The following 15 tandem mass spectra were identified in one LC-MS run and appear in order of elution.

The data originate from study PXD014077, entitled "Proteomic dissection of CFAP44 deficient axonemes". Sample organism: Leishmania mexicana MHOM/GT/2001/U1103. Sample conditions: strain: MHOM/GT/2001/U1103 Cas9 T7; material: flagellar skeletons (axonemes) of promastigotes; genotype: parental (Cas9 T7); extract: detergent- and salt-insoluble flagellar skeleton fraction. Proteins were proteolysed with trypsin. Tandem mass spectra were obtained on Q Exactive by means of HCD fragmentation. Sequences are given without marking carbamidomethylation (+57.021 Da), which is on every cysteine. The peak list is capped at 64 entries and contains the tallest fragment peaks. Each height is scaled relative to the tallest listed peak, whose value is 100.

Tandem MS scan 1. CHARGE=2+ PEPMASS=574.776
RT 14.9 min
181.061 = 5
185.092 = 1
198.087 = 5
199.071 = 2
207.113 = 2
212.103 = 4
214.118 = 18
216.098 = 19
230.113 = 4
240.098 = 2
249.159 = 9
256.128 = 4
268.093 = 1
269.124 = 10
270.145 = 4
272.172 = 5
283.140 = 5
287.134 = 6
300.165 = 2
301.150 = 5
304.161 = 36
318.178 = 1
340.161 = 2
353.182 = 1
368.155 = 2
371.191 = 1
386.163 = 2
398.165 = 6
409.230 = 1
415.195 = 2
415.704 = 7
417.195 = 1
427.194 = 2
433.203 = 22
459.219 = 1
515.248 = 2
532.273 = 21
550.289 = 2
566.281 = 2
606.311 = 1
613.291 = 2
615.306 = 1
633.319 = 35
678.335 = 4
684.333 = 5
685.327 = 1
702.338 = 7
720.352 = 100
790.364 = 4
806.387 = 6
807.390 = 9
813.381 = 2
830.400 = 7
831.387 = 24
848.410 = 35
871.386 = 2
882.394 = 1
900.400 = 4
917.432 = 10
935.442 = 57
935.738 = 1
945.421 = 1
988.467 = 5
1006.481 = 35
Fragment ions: 304.161 [y2]; 433.203 [y3]; 532.273 [y4]; 633.319 [y5]; 720.352 [y6]; 848.410 [y7]; 935.442 [y8]; 1006.481 [y9]; 214.118 [b3]; 301.150 [b4]; 287.134 [y2-NH3]; 415.195 [y3-H2O]; 515.248 [y4-NH3]; 615.306 [y5-H2O]; 702.338 [y6-H2O]; 830.400 [y7-H2O]; 831.387 [y7-NH3]; 415.704 [y7-H2O^2]; 917.432 [y8-H2O]; 459.219 [y8-H2O^2]; 988.467 [y9-H2O]; 283.140 [b4-H2O]; 198.087 [internal-SQ-H2O]; 212.103 [internal-AAS-H2O]; 216.098 [internal-SQ]; 230.113 [internal-AAS]; 417.195 [internal-STVE]
Best hit: AAASQSTVEER
Match probability: 90%
Calculated monoisotopic mass: 1147.5469 Da; Bond coverage: 8 of 10; From protein: Uncharacterized protein (LMXM_31_2220, E9B303); Residues the ladder does not order: E10-R11

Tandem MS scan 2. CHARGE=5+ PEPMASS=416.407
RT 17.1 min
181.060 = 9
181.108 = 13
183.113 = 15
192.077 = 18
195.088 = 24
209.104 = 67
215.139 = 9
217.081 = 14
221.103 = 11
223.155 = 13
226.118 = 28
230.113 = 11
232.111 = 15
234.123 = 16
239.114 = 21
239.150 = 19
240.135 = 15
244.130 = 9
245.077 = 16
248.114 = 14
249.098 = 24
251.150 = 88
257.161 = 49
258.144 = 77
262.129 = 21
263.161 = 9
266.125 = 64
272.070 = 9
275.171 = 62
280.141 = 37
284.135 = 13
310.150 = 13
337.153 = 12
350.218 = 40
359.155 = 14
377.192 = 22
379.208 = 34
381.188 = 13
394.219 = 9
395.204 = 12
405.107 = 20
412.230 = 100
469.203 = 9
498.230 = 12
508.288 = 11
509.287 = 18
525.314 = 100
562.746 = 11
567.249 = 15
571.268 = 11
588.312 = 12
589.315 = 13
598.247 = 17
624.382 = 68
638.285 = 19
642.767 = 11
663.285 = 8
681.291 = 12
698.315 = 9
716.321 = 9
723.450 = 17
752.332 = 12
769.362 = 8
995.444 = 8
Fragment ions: 275.171 [y2]; 412.230 [y3]; 525.314 [y4]; 263.161 [y4^2]; 624.382 [y5]; 723.450 [y6]; 257.161 [y2-H2O]; 258.144 [y2-NH3]; 394.219 [y3-H2O]; 395.204 [y3-NH3]; 508.288 [y4-NH3]; 280.141 [internal-AAH]; 310.150 [internal-AHT]; 350.218 [internal-VLH]; 359.155 [internal-TQE]; 379.208 [internal-LHQ]; 381.188 [internal-AAHT]; 405.107 [internal-DEC]
Best hit: AAAHTQENKDECVVLHQK
Match probability: 90%
Calculated monoisotopic mass: 2077.0011 Da; Bond coverage: 5 of 17; From protein: Uncharacterized protein (LMXM_32_2440, E9B483); Residues the ladder does not order: A1-C12, Q17-K18

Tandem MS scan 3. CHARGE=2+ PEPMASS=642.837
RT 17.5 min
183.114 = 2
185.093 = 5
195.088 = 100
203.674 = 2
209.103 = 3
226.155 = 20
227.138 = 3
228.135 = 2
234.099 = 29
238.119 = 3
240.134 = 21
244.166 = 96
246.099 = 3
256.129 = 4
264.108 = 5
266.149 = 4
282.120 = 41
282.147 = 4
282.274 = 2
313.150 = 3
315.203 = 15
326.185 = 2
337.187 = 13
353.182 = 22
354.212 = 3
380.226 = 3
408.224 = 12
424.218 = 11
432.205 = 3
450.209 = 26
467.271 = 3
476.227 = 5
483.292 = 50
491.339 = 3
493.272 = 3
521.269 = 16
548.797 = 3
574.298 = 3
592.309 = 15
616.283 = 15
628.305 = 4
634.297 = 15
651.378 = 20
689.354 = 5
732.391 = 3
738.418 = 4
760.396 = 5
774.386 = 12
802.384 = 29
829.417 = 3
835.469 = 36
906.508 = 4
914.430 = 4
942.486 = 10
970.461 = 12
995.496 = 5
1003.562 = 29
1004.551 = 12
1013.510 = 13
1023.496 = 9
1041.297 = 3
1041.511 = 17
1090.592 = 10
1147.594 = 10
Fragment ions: 244.166 [y2]; 315.203 [y3]; 483.292 [y5]; 651.378 [y7]; 738.418 [y8]; 835.469 [y9]; 906.508 [y10]; 1003.562 [y11]; 1090.592 [y12]; 1147.594 [y13]; 195.088 [b2]; 282.120 [b3]; 450.209 [b5]; 634.297 [b7]; 802.384 [b9]; 970.461 [b11]; 1041.511 [b12]; 226.155 [y2-H2O]; 227.138 [y2-NH3]; 493.272 [y11-H2O^2]; 264.108 [b3-H2O]; 432.205 [b5-H2O]; 616.283 [b7-H2O]; 1023.496 [b12-H2O]; 774.386 [a9]; 942.486 [a11]; 1013.510 [a12]; 185.093 [internal-SP]; 238.119 [internal-SPA-H2O]; 240.134 [internal-APA]; 256.129 [internal-SPA]; 266.149 [internal-PAP]; 282.147 [internal-PSP]; 313.150 [internal-GSPA]; 337.187 [internal-PAPA]; 353.182 [internal-SPAP]; 408.224 [internal-PAPAA]; 521.269 [internal-PAPSPA]
Best hit: HGSPAPSPAPAAPK
Match probability: 99%
Calculated monoisotopic mass: 1283.6622 Da; Bond coverage: 10 of 13; From protein: Mkiaa0324 protein-like protein (LMXM_36_5820, E9AU16); Residues the ladder does not order: P8-A9, P10-A11, P13-K14

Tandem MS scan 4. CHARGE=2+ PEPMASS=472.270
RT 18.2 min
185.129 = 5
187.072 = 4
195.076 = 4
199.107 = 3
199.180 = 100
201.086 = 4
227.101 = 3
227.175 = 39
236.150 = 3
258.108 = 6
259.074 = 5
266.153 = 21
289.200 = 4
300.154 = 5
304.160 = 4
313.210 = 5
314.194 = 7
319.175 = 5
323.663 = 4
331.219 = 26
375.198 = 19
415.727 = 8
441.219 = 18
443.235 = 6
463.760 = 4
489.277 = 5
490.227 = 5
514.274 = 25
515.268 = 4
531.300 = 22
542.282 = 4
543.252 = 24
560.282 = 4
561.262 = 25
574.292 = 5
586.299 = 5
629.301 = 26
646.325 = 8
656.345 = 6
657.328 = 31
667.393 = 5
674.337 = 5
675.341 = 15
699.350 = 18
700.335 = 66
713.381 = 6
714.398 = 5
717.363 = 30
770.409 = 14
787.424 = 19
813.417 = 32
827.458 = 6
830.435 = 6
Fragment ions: 331.219 [y2]; 531.300 [y4]; 266.153 [y4^2]; 646.325 [y5]; 323.663 [y5^2]; 717.363 [y6]; 415.727 [y7^2]; 227.175 [b2]; 313.210 [y2-H2O]; 314.194 [y2-NH3]; 443.235 [y3-NH3]; 514.274 [y4-NH3]; 629.301 [y5-NH3]; 699.350 [y6-H2O]; 700.335 [y6-NH3]; 813.417 [y7-NH3]; 199.180 [a2]; 463.760 [p-NH3^2]; 185.129 [internal-LA]; 187.072 [internal-AD]; 201.086 [internal-AE]; 258.108 [internal-ADA]; 300.154 [internal-LAD]
Best hit: LLADAERR
Match probability: 99%
Calculated monoisotopic mass: 942.5247 Da; Bond coverage: 5 of 7; From protein: Flagellar attachment zone protein 1 conserved domain-containing protein (LMXM_26_1960, E9AYH6); Residues the ladder does not order: A5-E6

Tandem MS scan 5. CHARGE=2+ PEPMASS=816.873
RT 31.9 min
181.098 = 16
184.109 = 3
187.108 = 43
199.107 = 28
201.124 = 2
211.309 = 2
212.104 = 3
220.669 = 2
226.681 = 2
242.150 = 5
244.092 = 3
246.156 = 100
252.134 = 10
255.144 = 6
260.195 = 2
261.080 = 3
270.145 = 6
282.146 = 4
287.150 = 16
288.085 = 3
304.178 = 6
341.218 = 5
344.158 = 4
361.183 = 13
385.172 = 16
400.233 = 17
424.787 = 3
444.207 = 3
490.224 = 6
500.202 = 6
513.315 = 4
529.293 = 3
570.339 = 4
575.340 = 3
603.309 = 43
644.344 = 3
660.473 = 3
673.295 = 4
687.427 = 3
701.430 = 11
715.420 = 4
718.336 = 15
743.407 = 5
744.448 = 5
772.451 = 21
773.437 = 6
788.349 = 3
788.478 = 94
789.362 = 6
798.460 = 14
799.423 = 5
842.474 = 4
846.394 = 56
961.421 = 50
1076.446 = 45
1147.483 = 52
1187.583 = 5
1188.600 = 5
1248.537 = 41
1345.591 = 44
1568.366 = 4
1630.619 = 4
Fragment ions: 246.156 [y2]; 361.183 [y3]; 490.224 [y4]; 603.309 [y5]; 718.336 [y6]; 846.394 [y8]; 961.421 [y9]; 1076.446 [y10]; 1147.483 [y11]; 1248.537 [y12]; 1345.591 [y13]; 673.295 [y13^2]; 187.108 [b2]; 344.158 [y3-NH3]; 270.145 [b3-H2O]; 181.098 [internal-TP-H2O]; 199.107 [internal-TP]; 201.124 [internal-VT]; 244.092 [internal-DGA]; 385.172 [internal-PTAD]
Best hit: SVTPTADDGADLEDAR
Match probability: 99%
Calculated monoisotopic mass: 1631.7275 Da; Bond coverage: 12 of 15; From protein: Uncharacterized protein (LMXM_10_0280, E9AN38); Residues the ladder does not order: S1-V2, G9-A10, A15-R16

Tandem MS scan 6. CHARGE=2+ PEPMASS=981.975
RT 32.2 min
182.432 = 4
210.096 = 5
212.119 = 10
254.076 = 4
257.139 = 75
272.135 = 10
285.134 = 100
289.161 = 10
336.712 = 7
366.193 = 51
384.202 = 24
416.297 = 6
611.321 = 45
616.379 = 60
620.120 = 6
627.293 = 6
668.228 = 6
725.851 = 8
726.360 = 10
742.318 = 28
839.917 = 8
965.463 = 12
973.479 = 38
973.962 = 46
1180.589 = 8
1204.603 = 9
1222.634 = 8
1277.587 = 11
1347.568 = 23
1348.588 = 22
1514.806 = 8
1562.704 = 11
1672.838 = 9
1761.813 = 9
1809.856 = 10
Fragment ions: 289.161 [y2]; 616.379 [y5]; 611.321 [y10^2]; 725.851 [y13^2]; 839.917 [y15^2]; 285.134 [b2]; 384.202 [b3]; 627.293 [b6]; 742.318 [b7]; 1347.568 [b12]; 272.135 [y2-NH3]; 1204.603 [y10-NH3]; 1562.704 [y14-NH3]; 366.193 [b3-H2O]; 257.139 [a2]; 973.479 [p-NH3^2]
Best hit: HFVEGGDYGNRDTLINR
Match probability: 90%
Calculated monoisotopic mass: 1961.9344 Da; Bond coverage: 7 of 16; Residues the ladder does not order: H1-F2, Y8-D12, T13-I15, N16-R17

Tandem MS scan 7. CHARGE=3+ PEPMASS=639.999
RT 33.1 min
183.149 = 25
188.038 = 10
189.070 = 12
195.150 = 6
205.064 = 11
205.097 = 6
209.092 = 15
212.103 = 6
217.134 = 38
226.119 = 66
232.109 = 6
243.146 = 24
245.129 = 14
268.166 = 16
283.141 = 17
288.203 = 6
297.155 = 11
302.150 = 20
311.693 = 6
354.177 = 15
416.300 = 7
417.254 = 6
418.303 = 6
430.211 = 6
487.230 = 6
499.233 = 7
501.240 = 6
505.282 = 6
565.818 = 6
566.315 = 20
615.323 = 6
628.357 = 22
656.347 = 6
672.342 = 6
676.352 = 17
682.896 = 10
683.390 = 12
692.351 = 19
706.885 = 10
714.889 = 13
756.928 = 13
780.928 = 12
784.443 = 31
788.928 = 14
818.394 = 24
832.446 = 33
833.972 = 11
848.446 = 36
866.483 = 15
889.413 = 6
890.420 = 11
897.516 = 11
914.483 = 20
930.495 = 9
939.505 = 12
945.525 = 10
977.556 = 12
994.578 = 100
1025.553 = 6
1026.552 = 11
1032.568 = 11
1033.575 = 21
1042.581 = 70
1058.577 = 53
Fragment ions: 417.254 [y3]; 676.352 [y5]; 832.446 [y7]; 945.525 [y8]; 1042.581 [y9]; 706.885 [y13^2]; 205.064 [b2]; 487.230 [b10^2]; 1025.553 [y9-NH3]
Best hit: GM[Oxidation]GPFGANKPIGVQMNRK
Match probability: 90%
Calculated monoisotopic mass: 1916.9713 Da; Bond coverage: 7 of 17; From protein: Uncharacterized protein (LMXM_31_3010, E9B384); Residues the ladder does not order: G1-M2, G3-F5, G6-K9, G12-V13, Q14-M15, N16-K18

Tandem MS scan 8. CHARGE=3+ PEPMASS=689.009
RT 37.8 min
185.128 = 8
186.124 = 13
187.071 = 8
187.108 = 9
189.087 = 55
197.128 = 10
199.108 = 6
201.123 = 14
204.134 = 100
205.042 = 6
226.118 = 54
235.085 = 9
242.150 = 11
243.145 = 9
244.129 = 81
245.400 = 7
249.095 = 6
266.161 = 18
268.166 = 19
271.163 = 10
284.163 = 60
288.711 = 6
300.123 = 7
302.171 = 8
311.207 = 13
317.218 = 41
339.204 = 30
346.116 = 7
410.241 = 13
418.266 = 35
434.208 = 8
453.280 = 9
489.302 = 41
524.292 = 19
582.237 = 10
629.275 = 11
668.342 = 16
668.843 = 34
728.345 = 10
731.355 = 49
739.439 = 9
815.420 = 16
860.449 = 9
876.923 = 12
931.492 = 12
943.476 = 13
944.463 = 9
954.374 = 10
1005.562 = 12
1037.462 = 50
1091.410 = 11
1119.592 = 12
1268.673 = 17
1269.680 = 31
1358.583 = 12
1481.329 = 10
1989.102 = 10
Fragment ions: 204.134 [y2]; 317.218 [y3]; 418.266 [y4]; 489.302 [y5]; 739.439 [y7]; 1119.592 [y10]; 189.087 [b2]; 302.171 [b3]; 186.124 [y2-H2O]; 187.108 [y2-NH3]; 201.123 [y4-NH3^2]; 284.163 [b3-H2O]
Best hit: TSLADGNTWNHEHIATIGK
Match probability: 99%
Calculated monoisotopic mass: 2064.0025 Da; Bond coverage: 8 of 18; Residues the ladder does not order: T1-S2, A4-W9, N10-E12, H13-I14, G18-K19

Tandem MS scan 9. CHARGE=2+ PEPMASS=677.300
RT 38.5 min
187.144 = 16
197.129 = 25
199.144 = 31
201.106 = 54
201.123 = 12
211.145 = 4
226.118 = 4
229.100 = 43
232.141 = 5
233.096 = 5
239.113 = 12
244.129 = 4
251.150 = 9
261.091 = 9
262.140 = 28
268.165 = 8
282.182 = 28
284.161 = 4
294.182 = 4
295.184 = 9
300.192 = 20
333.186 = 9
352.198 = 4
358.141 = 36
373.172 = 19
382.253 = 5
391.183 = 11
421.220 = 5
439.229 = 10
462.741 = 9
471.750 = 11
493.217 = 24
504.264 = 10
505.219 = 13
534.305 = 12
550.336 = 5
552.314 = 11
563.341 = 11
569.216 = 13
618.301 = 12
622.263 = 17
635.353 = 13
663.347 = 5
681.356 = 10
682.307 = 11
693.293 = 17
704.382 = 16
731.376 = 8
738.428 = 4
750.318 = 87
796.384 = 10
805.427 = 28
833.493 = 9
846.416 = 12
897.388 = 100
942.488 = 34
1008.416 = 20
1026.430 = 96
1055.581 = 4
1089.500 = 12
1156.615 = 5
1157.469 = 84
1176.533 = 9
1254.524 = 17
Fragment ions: 232.141 [y2]; 333.186 [y3]; 493.217 [y4]; 622.263 [y5]; 693.293 [y6]; 750.318 [y7]; 897.388 [y8]; 1026.430 [y9]; 1157.469 [y10]; 1254.524 [y11]; 197.129 [b2]; 1008.416 [y9-H2O]; 201.106 [internal-PM-CO]; 229.100 [internal-PM]; 233.096 [internal-ME-CO]; 261.091 [internal-ME]; 358.141 [internal-PME]
Best hit: VPMEFGAECTGR
Match probability: 99%
Calculated monoisotopic mass: 1352.5853 Da; Bond coverage: 10 of 11; From protein: Phosphatidylinositol 4-phosphate 5-kinase (LMXM_05_1080, E9AKL5); Residues the ladder does not order: G11-R12

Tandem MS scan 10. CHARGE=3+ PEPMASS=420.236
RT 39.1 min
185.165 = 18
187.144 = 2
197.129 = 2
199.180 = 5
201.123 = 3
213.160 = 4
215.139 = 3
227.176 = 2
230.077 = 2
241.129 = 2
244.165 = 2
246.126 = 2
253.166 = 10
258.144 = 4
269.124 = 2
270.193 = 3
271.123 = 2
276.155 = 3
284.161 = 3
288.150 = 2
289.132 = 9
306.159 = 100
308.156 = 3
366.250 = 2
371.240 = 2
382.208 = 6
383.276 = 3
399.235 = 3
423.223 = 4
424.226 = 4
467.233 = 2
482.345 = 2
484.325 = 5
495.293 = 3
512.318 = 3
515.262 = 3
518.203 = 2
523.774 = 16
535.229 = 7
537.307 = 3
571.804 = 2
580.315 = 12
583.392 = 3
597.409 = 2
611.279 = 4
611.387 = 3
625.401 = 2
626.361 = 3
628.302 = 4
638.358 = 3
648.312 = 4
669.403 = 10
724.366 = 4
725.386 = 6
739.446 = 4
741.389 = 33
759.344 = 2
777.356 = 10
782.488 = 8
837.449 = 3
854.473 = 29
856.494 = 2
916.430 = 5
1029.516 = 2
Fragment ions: 306.159 [y2]; 535.229 [y4]; 648.312 [y5]; 777.356 [y6]; 467.233 [y7^2]; 523.774 [y8^2]; 580.315 [y9^2]; 213.160 [b2]; 482.345 [b4]; 611.387 [b5]; 288.150 [y2-H2O]; 289.132 [y2-NH3]; 518.203 [y4-NH3]; 759.344 [y6-H2O]; 916.430 [y7-NH3]; 1029.516 [y8-NH3]; 515.262 [y8-NH3^2]; 571.804 [y9-NH3^2]; 185.165 [a2]; 583.392 [a5]; 199.180 [internal-LL-CO]; 227.176 [internal-LL]; 230.077 [internal-ND]; 270.193 [internal-LR]; 383.276 [internal-LLR]; 399.235 [internal-LRE]; 512.318 [internal-LLRE]
Best hit: VLLREINDMR
Match probability: 99%
Calculated monoisotopic mass: 1257.6863 Da; Bond coverage: 7 of 9; From protein: Flagellar attachment zone protein 1 conserved domain-containing protein (LMXM_26_1960, E9AYH6); Residues the ladder does not order: N7-D8, M9-R10

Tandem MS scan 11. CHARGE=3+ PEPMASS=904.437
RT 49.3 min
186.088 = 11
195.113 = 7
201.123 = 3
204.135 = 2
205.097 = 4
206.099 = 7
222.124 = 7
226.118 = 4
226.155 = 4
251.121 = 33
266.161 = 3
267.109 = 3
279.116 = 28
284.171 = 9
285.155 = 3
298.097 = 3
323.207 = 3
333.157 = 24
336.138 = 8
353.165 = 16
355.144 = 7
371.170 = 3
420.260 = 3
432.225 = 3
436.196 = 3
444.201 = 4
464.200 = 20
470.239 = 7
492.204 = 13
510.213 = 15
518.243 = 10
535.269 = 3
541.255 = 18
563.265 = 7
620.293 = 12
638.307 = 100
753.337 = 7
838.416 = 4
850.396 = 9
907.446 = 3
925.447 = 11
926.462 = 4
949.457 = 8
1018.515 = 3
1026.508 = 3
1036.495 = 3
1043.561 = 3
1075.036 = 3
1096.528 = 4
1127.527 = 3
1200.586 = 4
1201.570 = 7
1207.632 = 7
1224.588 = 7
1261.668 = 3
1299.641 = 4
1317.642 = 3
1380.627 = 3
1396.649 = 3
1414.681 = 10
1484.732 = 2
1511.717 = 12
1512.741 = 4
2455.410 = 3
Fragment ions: 284.171 [y2]; 444.201 [y3]; 541.255 [y4]; 638.307 [y5]; 838.416 [y7]; 925.447 [y8]; 1200.586 [y10]; 1299.641 [y11]; 1414.681 [y12]; 1026.508 [y18^2]; 1075.036 [y19^2]; 279.116 [b2]; 336.138 [b3]; 464.200 [b4]; 563.265 [b5]; 1511.717 [b14]; 266.161 [y2-H2O]; 907.446 [y8-H2O]; 1036.495 [y9-NH3]; 1396.649 [y12-H2O]; 251.121 [a2]; 535.269 [a5]; 186.088 [internal-GQ]; 195.113 [internal-PP]; 201.123 [internal-SL]; 205.097 [internal-FG]; 226.155 [internal-PK]; 285.155 [internal-GQV]; 298.097 [internal-CH]; 323.207 [internal-PPK]; 333.157 [internal-FGQ]; 355.144 [internal-PPC]; 420.260 [internal-PPPK]; 432.225 [internal-FGQV]; 492.204 [internal-PPCH]
Best hit: MFGQVPPPKEGEDVFQSSLPPCHK
Match probability: 99%
Calculated monoisotopic mass: 2710.2883 Da; Bond coverage: 14 of 23; From protein: Flagellum targeting protein kharon1 (LMXM_36_5850, E9AU20); Residues the ladder does not order: M1-F2, P7-E12, F15-Q16, S18-L19, H23-K24

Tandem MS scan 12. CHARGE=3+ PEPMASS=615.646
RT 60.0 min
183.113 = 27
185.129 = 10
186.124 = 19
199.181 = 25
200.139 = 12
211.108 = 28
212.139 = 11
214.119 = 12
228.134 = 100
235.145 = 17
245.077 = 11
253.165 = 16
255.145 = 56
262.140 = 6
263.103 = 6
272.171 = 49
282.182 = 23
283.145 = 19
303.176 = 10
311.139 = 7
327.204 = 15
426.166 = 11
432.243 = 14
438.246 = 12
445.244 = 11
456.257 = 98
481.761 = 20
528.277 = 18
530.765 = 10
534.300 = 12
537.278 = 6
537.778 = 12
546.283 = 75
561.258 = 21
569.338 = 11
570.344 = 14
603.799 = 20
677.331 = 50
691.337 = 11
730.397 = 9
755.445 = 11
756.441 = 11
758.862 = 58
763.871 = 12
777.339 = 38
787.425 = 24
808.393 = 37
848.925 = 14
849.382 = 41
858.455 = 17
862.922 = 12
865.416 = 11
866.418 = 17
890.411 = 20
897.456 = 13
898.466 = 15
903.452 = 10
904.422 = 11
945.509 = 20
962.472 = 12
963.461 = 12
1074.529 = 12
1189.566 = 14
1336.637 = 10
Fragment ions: 303.176 [y3]; 561.258 [y5]; 777.339 [y7]; 890.411 [y8]; 1074.529 [y10]; 537.778 [y10^2]; 1189.566 [y11]; 185.129 [b2]
Best hit: ALLQETDALLSEEEAGR
Match probability: 90%
Calculated monoisotopic mass: 1843.9163 Da; Bond coverage: 7 of 16; From protein: Uncharacterized protein (LMXM_09_0365, E9AMN7); Residues the ladder does not order: A1-L2, L3-T6, A8-L9, S11-E12, A15-R17

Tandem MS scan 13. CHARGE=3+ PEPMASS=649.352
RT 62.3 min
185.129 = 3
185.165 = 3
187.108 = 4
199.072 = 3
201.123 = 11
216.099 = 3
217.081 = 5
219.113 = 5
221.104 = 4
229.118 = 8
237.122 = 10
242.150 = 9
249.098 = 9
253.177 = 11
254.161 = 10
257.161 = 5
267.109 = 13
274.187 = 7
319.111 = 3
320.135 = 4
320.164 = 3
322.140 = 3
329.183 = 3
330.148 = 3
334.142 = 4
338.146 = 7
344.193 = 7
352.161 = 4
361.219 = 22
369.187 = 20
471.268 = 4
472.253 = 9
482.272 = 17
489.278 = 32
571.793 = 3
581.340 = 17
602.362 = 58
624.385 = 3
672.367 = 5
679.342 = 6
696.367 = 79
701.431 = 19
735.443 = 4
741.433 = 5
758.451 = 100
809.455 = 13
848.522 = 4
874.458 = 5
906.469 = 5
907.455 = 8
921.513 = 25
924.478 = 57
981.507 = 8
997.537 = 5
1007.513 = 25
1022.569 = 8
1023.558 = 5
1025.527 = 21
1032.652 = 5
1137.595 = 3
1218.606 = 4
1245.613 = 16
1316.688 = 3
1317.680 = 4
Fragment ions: 274.187 [y2]; 361.219 [y3]; 489.278 [y4]; 602.362 [y5]; 701.431 [y6]; 758.451 [y7]; 921.513 [y8]; 1022.569 [y9]; 1137.595 [y10]; 254.161 [b2]; 369.187 [b3]; 482.272 [b4]; 581.340 [b5]; 696.367 [b6]; 809.455 [b7]; 924.478 [b8]; 1025.527 [b9]; 1245.613 [b11]; 257.161 [y2-NH3]; 344.193 [y3-NH3]; 471.268 [y4-H2O]; 472.253 [y4-NH3]; 352.161 [b3-NH3]; 679.342 [b6-NH3]; 906.469 [b8-H2O]; 907.455 [b8-NH3]; 1007.513 [b9-H2O]; 997.537 [a9]; 187.108 [internal-SV]; 199.072 [internal-DT-H2O]; 201.123 [internal-DL-CO]; 216.099 [internal-QS]; 217.081 [internal-DT]; 229.118 [internal-DL]; 242.150 [internal-LQ]; 322.140 [internal-TYG]; 329.183 [internal-LQS]
Best hit: RPDLVDLDTYGVLQSVR
Match probability: 99%
Calculated monoisotopic mass: 1945.0269 Da; Bond coverage: 14 of 16; From protein: Glutathione-S-transferase/glutaredoxin (LMXM_14_1480, E9APZ6); Residues the ladder does not order: R1-P2, V16-R17

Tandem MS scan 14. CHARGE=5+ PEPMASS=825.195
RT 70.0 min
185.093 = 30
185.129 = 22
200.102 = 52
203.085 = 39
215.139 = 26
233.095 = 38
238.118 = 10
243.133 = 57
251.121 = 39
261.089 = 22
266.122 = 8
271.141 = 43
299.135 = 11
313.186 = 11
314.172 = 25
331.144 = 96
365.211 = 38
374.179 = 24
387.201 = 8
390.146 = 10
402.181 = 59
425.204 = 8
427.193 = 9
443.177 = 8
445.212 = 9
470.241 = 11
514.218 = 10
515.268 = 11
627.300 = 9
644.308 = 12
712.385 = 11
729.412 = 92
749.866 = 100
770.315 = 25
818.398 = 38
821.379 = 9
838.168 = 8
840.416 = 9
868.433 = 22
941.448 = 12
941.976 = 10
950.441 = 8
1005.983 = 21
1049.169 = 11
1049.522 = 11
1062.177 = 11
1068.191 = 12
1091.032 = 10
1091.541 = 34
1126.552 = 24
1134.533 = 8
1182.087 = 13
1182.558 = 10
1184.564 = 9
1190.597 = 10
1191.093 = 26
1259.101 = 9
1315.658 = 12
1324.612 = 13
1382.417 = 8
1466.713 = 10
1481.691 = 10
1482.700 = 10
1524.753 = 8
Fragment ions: 729.412 [y6]; 365.211 [y6^2]; 749.866 [y13^2]; 818.398 [y14^2]; 941.448 [y16^2]; 1005.983 [y17^2]; 1091.032 [y19^2]; 1126.552 [y20^2]; 1190.597 [y21^2]; 1259.101 [y22^2]; 1315.658 [y23^2]; 203.085 [b2]; 331.144 [b3]; 402.181 [b4]; 515.268 [b5]; 644.308 [b6]; 712.385 [y6-NH3]; 1184.564 [y10-NH3]; 1481.691 [y13-NH3]; 1182.087 [y21-NH3^2]; 185.129 [internal-AL]; 200.102 [internal-AQ]; 215.139 [internal-LE-CO]; 233.095 [internal-EM-CO]; 243.133 [internal-LE]; 261.089 [internal-EM]; 266.122 [internal-HQ]; 271.141 [internal-AQA]; 313.186 [internal-QAL]; 314.172 [internal-ALE]; 443.177 [internal-PTED]; 445.212 [internal-ALEM]; 514.218 [internal-PTEDA]; 627.300 [internal-PTEDAL]; 1191.093 [y21^2 isotope]; 1482.700 [y13-NH3 isotope]
Best hit: MAQALEMFGPTEDALHQAGIEFVHPAEEVEDGNLNRR
Match probability: 90%
Calculated monoisotopic mass: 4120.9371 Da; Bond coverage: 15 of 36; Residues the ladder does not order: M1-A2, M7-A14, G19-I20, F22-V23, P25-D31, G32-R37

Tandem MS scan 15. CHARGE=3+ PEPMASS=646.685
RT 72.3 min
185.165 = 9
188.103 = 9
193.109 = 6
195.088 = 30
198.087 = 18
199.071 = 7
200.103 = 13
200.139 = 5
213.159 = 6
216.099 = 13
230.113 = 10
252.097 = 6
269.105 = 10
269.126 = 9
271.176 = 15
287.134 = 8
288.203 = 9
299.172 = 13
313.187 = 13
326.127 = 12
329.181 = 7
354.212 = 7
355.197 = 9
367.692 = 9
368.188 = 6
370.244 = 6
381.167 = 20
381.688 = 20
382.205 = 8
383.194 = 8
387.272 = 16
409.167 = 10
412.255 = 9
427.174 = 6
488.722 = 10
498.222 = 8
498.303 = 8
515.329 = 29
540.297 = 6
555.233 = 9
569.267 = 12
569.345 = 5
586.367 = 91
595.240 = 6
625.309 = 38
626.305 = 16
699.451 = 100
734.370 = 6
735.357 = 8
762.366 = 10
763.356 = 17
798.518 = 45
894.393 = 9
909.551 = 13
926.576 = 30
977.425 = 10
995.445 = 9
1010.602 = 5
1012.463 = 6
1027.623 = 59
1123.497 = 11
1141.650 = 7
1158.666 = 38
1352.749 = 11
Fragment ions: 288.203 [y2]; 387.272 [y3]; 515.329 [y4]; 586.367 [y5]; 699.451 [y6]; 798.518 [y7]; 926.576 [y8]; 1027.623 [y9]; 1158.666 [y10]; 1352.749 [y12]; 216.099 [b2]; 287.134 [b3]; 1012.463 [b9]; 271.176 [y2-NH3]; 370.244 [y3-NH3]; 498.303 [y4-NH3]; 569.345 [y5-NH3]; 909.551 [y8-NH3]; 1010.602 [y9-NH3]; 1141.650 [y10-NH3]; 198.087 [b2-H2O]; 199.071 [b2-NH3]; 269.126 [b3-H2O]; 382.205 [b4-H2O]; 383.194 [b4-NH3]; 569.267 [b5-NH3]; 625.309 [b6-H2O]; 762.366 [b7-H2O]; 763.356 [b7-NH3]; 381.688 [b7-H2O^2]; 894.393 [b8-NH3]; 995.445 [b9-NH3]; 498.222 [b9-NH3^2]; 1123.497 [b10-NH3]; 188.103 [a2]; 185.165 [internal-VL-CO]; 195.088 [internal-GH]; 200.103 [internal-AQ]; 213.159 [internal-VL]; 230.113 [internal-TQ]; 269.105 [internal-HM]; 299.172 [internal-AQV]; 313.187 [internal-LAQ]; 326.127 [internal-GHM]; 329.181 [internal-TQV]; 381.167 [internal-WGH]; 412.255 [internal-QVLA]; 427.174 [internal-GHMT]
Best hit: QSALWGHMTQVLAQVIR
Match probability: 99%
Calculated monoisotopic mass: 1937.0305 Da; Bond coverage: 12 of 16; From protein: Flagellar radial spoke protein-like (LMXM_08_29_0660, E9AM12); Residues the ladder does not order: Q1-S2, L4-W5, G6-H7, I16-R17